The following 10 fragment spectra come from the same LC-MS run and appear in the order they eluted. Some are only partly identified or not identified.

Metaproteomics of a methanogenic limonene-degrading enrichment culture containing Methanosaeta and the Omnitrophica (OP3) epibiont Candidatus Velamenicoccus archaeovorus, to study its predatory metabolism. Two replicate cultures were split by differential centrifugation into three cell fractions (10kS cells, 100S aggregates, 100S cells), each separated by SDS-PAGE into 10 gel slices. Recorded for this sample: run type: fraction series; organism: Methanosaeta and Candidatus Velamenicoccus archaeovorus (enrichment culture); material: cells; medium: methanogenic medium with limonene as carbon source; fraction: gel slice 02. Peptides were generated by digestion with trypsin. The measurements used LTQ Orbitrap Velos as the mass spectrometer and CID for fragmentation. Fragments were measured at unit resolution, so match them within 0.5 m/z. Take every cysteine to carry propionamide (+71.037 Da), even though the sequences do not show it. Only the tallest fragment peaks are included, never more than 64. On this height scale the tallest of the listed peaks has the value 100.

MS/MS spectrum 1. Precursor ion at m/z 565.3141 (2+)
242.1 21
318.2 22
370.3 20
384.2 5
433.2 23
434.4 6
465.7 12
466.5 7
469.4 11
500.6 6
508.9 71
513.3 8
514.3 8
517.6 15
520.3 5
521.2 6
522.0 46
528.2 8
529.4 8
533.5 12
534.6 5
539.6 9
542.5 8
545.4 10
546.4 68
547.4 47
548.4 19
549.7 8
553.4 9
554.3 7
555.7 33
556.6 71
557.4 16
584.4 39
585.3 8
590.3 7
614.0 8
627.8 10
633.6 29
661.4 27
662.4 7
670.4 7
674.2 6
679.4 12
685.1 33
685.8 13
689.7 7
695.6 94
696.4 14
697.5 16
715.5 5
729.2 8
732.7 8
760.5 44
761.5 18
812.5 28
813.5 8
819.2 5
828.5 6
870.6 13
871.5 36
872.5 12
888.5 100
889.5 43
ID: IKQVDLN(+0.98)GNK - almost certain, 98%
Molecular formula: C48H84N14O17; Calculated mass: 1128.6139 Da; Cleavages seen: 7 of 9; Measured neutral mass: 1128.614 Da
Peak annotations: 242.1 -> b2+ | 318.2 -> y3+ | 370.3 -> b3+ | 433.2 -> y4+ | 434.4 -> y4+ 13C | 469.4 -> b4+ | 508.9 -> y9++ | 546.4 -> y5+ | 556.6 -> prec-H2O++ | 584.4 -> b5+ | 585.3 -> b5+ 13C | 661.4 -> y6+ | 662.4 -> y6+ 13C | 697.5 -> b6+ | 760.5 -> y7+ | 761.5 -> y7+ 13C | 812.5 -> b7+ | 813.5 -> b7+ 13C | 888.5 -> y8+ | 889.5 -> y8+ 13C

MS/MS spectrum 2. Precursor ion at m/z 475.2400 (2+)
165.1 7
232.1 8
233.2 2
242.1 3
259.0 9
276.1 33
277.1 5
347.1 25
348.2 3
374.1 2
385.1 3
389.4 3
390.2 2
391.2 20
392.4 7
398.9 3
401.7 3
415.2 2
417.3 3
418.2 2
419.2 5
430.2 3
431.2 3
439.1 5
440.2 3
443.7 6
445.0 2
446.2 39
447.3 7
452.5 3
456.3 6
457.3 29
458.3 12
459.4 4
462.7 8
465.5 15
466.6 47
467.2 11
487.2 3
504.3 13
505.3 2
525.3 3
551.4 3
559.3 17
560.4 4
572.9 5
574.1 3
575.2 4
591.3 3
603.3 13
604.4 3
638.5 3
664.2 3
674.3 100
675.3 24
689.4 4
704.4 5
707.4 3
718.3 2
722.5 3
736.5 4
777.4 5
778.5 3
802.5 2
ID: FQDIVN(+0.98)GR - almost certain, 98%
Molecular formula: C41H64N12O14; Calculated mass: 948.4665 Da; Cleavages seen: 6 of 7; Measured neutral mass: 948.465 Da
Peak annotations: 232.1 -> y2+ | 259.0 -> b2-NH3+ | 276.1 -> b2+ | 347.1 -> y3+ | 374.1 -> b3-NH3+ | 391.2 -> b3+ | 446.2 -> y4+ | 447.3 -> y4+ 13C | 466.6 -> prec-H2O++ | 467.2 -> prec-NH3++ | 487.2 -> b4-NH3+ | 504.3 -> b4+ | 505.3 -> b4+ 13C | 559.3 -> y5+ | 560.4 -> y5+ 13C | 603.3 -> b5+ | 604.4 -> b5+ 13C | 674.3 -> y6+ | 675.3 -> y6+ 13C | 718.3 -> b6+ | 802.5 -> y7+

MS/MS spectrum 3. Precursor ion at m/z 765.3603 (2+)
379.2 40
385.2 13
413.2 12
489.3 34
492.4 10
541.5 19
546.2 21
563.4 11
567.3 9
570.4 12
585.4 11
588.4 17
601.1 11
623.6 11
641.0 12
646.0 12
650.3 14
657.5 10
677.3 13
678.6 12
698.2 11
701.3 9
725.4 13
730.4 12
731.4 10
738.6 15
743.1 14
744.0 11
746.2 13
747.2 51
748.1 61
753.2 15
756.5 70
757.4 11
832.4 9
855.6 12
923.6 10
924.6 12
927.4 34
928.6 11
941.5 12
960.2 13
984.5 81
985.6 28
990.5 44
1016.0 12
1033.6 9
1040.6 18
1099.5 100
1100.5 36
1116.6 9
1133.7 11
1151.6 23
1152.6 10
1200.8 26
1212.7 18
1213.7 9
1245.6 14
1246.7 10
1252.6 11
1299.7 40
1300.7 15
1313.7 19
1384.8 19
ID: TESIN(+0.98)GYSNAITMK - almost certain, 99%
Molecular formula: C64H104N16O25S; Calculated mass: 1528.7079 Da; Cleavages seen: 10 of 13; Measured neutral mass: 1528.706 Da
Peak annotations: 379.2 -> y3+ | 413.2 -> b4-H2O+ | 492.4 -> y4+ | 546.2 -> b5+ | 563.4 -> y5+ | 650.3 -> y12++ | 677.3 -> y6+ | 756.5 -> prec-H2O++ | 927.4 -> y8+ | 928.6 -> y8+ 13C | 984.5 -> y9+ | 985.6 -> y9+ 13C | 1099.5 -> y10+ | 1100.5 -> y10+ 13C | 1151.6 -> b11+ | 1152.6 -> b11+ 13C | 1212.7 -> y11+ | 1213.7 -> y11+ 13C | 1252.6 -> b12+ | 1299.7 -> y12+ | 1300.7 -> y12+ 13C

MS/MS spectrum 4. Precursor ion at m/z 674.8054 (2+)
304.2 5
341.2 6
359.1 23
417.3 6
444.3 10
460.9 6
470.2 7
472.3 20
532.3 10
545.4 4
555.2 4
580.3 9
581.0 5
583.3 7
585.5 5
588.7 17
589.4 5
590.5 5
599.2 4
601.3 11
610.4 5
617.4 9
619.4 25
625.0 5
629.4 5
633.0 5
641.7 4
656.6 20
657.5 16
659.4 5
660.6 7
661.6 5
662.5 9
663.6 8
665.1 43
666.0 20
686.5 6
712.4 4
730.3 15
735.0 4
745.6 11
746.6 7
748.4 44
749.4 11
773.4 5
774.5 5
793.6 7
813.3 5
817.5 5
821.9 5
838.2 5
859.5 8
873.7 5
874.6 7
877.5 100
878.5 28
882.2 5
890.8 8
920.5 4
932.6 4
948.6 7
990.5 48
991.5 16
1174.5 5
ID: N(+0.98)GWIEESDLER - almost certain, 99%
Molecular formula: C57H85N15O23; Calculated mass: 1347.5943 Da; Cleavages seen: 9 of 10; Measured neutral mass: 1347.596 Da
Peak annotations: 304.2 -> y2+ | 341.2 -> b3-H2O+ | 359.1 -> b3+ | 417.3 -> y3+ | 444.3 -> a4+ | 472.3 -> b4+ | 532.3 -> y4+ | 583.3 -> b5-H2O+ | 601.3 -> b5+ | 617.4 -> y10++ | 619.4 -> y5+ | 712.4 -> b6-H2O+ | 730.3 -> b6+ | 748.4 -> y6+ | 749.4 -> y6+ 13C | 817.5 -> b7+ | 859.5 -> y7-H2O+ | 877.5 -> y7+ | 878.5 -> y7+ 13C | 932.6 -> b8+ | 990.5 -> y8+ | 991.5 -> y8+ 13C | 1174.5 -> b10+

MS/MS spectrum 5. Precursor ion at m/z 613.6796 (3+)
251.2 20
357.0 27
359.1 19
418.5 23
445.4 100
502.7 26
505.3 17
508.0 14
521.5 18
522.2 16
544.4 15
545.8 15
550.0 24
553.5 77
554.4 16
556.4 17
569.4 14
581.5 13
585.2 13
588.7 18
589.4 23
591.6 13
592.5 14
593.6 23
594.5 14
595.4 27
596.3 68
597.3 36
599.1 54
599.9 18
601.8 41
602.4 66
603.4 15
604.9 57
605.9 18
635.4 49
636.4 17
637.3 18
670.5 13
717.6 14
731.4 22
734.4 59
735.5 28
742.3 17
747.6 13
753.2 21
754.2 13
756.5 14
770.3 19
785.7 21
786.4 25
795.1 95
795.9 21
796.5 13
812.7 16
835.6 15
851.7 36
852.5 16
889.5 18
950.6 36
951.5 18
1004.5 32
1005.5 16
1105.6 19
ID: HLAISLVTN(+0.98)GTLLDDKK - almost certain, 99%
Molecular formula: C81H139N21O27; Calculated mass: 1838.0149 Da; Cleavages seen: 8 of 16; Measured neutral mass: 1838.017 Da
Peak annotations: 251.2 -> b2+ | 418.5 -> b8++ | 445.4 -> y8++ | 502.7 -> y9++ | 505.3 -> y4+ | 545.8 -> b11-H2O++ | 553.5 -> y10++ | 635.4 -> b6+ | 636.4 -> b6+ 13C | 731.4 -> y6+ | 734.4 -> b7+ | 735.5 -> b7+ 13C | 795.1 -> y15++ | 851.7 -> y16++ | 889.5 -> y8+ | 950.6 -> b9+ | 951.5 -> b9+ 13C | 1004.5 -> y9+ | 1005.5 -> y9+ 13C | 1105.6 -> y10+

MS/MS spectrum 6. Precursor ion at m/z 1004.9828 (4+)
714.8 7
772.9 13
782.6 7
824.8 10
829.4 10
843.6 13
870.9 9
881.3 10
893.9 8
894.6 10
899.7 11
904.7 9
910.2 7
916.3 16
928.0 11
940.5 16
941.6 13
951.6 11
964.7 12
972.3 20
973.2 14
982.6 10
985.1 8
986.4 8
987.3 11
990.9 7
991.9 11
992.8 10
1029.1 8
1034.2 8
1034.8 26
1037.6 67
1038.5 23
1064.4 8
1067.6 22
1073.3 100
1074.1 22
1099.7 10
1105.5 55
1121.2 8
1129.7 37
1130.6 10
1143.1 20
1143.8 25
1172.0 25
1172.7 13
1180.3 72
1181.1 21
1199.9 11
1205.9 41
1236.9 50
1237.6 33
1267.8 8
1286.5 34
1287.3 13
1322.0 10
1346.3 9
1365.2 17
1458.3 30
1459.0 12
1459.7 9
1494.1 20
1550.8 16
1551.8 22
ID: GSAGETSINVNAGESAVITIAATDTNNNVDKDYHPDQVK picked at isotope +1 - highly likely, 90%
Molecular formula: C167H267N49O66; Calculated mass: 4014.9043 Da; Cleavages seen: 17 of 38; Measured neutral mass: 4015.902 Da (M+1 peak)
Peak annotations: 843.6 -> y14++ | 893.9 -> y15++ | 916.3 -> b10+ | 951.6 -> y16++ | 972.3 -> b21++ | 1034.2 -> y29+++ | 1037.6 -> y18++ | 1073.3 -> y19++ | 1105.5 -> y31+++ | 1129.7 -> y9+ or y20++ | 1143.1 -> y32+++ | 1180.3 -> y21++ | 1205.9 -> y34+++ | 1236.9 -> y22++ | 1267.8 -> y36+++ | 1286.5 -> y23++ | 1322.0 -> y24++ | 1365.2 -> y25++ | 1458.3 -> y27++ | 1494.1 -> y28++ | 1550.8 -> y29++

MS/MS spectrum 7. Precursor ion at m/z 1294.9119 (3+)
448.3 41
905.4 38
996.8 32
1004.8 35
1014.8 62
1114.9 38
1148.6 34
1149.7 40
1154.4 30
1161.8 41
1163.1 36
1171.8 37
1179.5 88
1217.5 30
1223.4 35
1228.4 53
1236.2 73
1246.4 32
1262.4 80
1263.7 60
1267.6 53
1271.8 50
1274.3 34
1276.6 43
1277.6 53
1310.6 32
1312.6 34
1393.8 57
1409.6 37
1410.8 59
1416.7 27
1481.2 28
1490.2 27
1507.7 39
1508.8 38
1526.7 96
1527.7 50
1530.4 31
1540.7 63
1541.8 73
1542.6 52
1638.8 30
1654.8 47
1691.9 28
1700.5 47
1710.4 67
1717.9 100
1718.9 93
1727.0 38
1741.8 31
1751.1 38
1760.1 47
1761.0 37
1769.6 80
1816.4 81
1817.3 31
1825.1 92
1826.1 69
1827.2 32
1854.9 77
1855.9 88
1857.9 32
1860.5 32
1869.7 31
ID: DVSENTEYDKMTIQTVTADSIMM(+15.99)NNEDNDITLSK picked at isotope +1 - about even, 60%; alternatively DVSENTEYDKMTIQTVTADSIMM(+15.99)N(+0.98)NEDNDITLSK - less likely, 15%; alternatively DVSENTEYDKMTIQTVTADSIMM(+15.99)NN(+0.98)EDNDITLSK - less likely, 5%
Measured neutral mass: 3881.714 Da (M+1 peak)
Peak annotations (top candidate): 448.3 -> y4+ | 905.4 -> y8+ | 1014.8 -> y18++ | 1114.9 -> y20++ or b20++ | 1148.6 -> y10+ | 1171.8 -> b21++ | 1217.5 -> y32-H2O+++ or y32-NH3+++ | 1223.4 -> y32+++ | 1310.6 -> b23++ | 1312.6 -> b11+ | 1409.6 -> y12+ | 1526.7 -> b13+ | 1527.7 -> b13+ 13C | 1540.7 -> y13+ | 1541.8 -> y13+ 13C | 1654.8 -> b14+ | 1717.9 -> b30++ | 1825.1 -> b32++ | 1854.9 -> b16+

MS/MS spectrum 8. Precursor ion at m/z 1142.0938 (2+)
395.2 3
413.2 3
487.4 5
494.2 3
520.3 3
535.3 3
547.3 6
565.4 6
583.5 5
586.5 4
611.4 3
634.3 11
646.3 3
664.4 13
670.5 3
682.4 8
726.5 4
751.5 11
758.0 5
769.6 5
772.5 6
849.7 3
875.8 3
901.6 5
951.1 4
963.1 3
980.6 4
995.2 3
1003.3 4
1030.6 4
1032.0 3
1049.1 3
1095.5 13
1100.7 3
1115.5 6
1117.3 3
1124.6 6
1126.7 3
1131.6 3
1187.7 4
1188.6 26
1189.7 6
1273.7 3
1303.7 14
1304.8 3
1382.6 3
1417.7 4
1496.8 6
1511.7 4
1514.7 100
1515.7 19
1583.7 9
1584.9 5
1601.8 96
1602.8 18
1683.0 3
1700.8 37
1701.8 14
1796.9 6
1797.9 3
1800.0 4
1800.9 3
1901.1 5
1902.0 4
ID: APTITVVSPNN(+0.98)GTEEWVAGLVK - almost certain, 98%
Molecular formula: C102H163N25O34; Calculated mass: 2282.1794 Da; Cleavages seen: 14 of 21; Measured neutral mass: 2282.173 Da
Peak annotations: 487.4 -> y5+ | 565.4 -> b6-H2O+ | 583.5 -> b6+ | 586.5 -> y6+ | 664.4 -> b7-H2O+ | 682.4 -> b7+ | 751.5 -> b8-H2O+ | 758.0 -> y14++ | 769.6 -> b8+ | 772.5 -> y7+ | 901.6 -> y8+ | 951.1 -> y18++ | 980.6 -> b10+ | 1030.6 -> y9+ | 1095.5 -> b11+ | 1124.6 -> a12+ | 1131.6 -> y10+ | 1188.6 -> y11+ | 1189.7 -> y11+ 13C | 1303.7 -> y12+ | 1304.8 -> y12+ 13C | 1382.6 -> b14+ | 1417.7 -> y13+ | 1496.8 -> y14-H2O+ | 1511.7 -> b15+ | 1514.7 -> y14+ | 1515.7 -> y14+ 13C | 1583.7 -> y15-H2O+ | 1601.8 -> y15+ | 1602.8 -> y15+ 13C | 1683.0 -> y16-H2O+ | 1700.8 -> y16+ | 1701.8 -> y16+ 13C | 1796.9 -> b17+ | 1797.9 -> b17+ 13C | 1800.0 -> y17+ | 1800.9 -> y17+ 13C | 1901.1 -> y18+ | 1902.0 -> y18+ 13C

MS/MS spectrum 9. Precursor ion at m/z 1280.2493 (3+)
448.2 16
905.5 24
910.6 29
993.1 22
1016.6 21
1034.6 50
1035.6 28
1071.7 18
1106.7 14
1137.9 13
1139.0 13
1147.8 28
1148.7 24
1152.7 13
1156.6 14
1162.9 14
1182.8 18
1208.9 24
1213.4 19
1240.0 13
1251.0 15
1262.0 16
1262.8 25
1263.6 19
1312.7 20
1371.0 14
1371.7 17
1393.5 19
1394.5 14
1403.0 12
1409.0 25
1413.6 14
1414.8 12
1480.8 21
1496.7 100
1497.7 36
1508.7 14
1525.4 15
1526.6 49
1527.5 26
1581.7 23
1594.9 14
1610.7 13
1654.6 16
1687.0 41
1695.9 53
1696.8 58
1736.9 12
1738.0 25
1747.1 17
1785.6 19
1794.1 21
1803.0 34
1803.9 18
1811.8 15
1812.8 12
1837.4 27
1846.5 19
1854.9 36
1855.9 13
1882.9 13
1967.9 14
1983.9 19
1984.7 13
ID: DVSENTEYDKMTIQTVTADSITMDIEDN(+0.98)DITLSK picked at isotope +2 - about even, 45%; alternatively DVSENTEYDKMTIQ(+0.98)TVTADSITMDIEDNDITLSK picked at isotope +2 - less likely, 20%; alternatively DVSEN(+0.98)TEYDKMTIQTVTADSITMDIEDNDITLSK picked at isotope +2 - less likely, 15%; alternatively DVSENTEYDKMTIQTVTADSITMDIEDNDITLSK picked at isotope +3 - less likely, 5%
Measured neutral mass: 3837.726 Da (M+2 peak)
Peak annotations (top candidate): 448.2 -> y4+ | 1035.6 -> y9+ | 1071.7 -> b19++ | 1312.7 -> b11+ | 1413.6 -> b12+ | 1414.8 -> b12+ 13C | 1508.7 -> b13-H2O+ | 1526.6 -> b13+ | 1527.5 -> b13+ 13C | 1695.9 -> y15+ | 1696.8 -> y15+ 13C | 1736.9 -> b31-H2O++ | 1811.8 -> y32++ | 1854.9 -> b16+ | 1855.9 -> b16+ 13C

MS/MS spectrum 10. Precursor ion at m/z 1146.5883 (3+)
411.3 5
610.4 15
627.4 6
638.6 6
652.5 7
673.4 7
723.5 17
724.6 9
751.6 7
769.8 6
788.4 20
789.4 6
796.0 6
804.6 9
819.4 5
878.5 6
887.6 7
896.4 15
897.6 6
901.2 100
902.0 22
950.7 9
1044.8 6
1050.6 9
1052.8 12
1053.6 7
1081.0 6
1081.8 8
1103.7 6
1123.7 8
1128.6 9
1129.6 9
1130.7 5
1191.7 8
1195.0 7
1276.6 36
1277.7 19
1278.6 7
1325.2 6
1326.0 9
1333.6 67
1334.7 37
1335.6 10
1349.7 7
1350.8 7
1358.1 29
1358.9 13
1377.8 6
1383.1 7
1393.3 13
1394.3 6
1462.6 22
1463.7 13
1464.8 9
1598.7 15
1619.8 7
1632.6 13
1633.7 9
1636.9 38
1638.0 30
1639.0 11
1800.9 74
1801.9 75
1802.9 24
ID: IKPDVVAPGMDIISTVPAGLEGPEYVDTYYAR picked at isotope +1 - almost certain, 99%
Molecular formula: C156H242N36O49S; Calculated mass: 3435.7272 Da; Cleavages seen: 14 of 31; Measured neutral mass: 3436.743 Da (M+1 peak)
Peak annotations: 652.5 -> b6+ | 673.4 -> y5+ | 723.5 -> b7+ | 724.6 -> b7+ 13C | 788.4 -> y6+ | 789.4 -> y6+ 13C | 819.4 -> b16++ | 901.2 -> y16++ | 950.7 -> y17++ | 1044.8 -> y19++ | 1050.6 -> y8+ | 1052.8 -> b21++ | 1081.0 -> b22++ | 1123.7 -> b11+ | 1276.6 -> y10+ | 1277.7 -> y10+ 13C | 1325.2 -> b26++ | 1333.6 -> y11+ | 1334.7 -> y11+ 13C | 1349.7 -> b13+ | 1350.8 -> b13+ 13C | 1358.1 -> y25++ | 1393.3 -> y26++ | 1462.6 -> y12+ | 1463.7 -> y12+ 13C | 1598.7 -> y30++ | 1619.8 -> b16-NH3+ | 1632.6 -> y14+ | 1633.7 -> y14+ 13C | 1636.9 -> b16+ | 1638.0 -> b16+ 13C | 1800.9 -> y16+ | 1801.9 -> y16+ 13C